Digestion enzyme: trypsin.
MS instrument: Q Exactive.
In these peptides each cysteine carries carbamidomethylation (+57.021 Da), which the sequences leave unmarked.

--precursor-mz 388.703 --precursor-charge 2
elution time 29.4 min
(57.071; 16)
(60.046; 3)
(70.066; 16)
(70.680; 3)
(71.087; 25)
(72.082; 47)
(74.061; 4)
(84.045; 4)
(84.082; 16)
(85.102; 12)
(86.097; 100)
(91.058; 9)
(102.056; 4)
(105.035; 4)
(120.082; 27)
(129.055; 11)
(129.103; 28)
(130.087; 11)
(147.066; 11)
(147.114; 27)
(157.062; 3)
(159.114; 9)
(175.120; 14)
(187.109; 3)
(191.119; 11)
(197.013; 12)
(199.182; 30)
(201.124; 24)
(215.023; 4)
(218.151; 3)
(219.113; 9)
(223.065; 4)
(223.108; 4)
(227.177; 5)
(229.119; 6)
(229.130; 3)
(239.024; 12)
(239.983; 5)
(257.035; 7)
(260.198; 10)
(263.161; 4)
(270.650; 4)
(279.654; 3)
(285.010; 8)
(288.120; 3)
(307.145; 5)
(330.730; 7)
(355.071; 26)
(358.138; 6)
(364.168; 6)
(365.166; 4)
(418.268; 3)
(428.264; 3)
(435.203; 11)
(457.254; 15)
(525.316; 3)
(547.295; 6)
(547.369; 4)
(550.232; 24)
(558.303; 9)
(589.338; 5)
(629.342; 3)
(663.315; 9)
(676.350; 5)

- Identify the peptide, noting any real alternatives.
  1. LLDAGCK (prob. 99%)

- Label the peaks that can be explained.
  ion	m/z
Imm-K-NH3	84.082
Imm-L/I	86.097
y1-H2O	129.103
y1-NH3	130.087
y1	147.114
a2	199.182
b2	227.177
y2	307.145
y3	364.168
y4	435.203
y5	550.232
y6	663.315